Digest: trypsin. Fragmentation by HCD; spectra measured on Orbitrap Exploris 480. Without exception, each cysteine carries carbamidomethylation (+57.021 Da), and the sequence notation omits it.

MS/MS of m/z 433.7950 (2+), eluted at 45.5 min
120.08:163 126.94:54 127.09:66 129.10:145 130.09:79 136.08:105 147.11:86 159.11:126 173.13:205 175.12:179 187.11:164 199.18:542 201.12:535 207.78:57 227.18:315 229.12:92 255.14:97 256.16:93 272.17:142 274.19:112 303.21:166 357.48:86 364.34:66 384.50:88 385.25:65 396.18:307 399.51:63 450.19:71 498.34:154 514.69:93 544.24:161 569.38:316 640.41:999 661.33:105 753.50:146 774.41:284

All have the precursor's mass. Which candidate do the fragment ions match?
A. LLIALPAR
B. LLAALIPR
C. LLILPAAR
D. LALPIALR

B = LLAALIPR. Count of matched b and y ions: 4 for A, 8 for B, 4 for C and 3 for D.

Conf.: 0.99
Assigned peaks: y1 175.12, a2 199.18, b2 227.18, y2-NH3 255.14, int LAA 256.16, y2 272.17, y3 385.25, y4 498.34, y5 569.38, y6 640.41, y7 753.50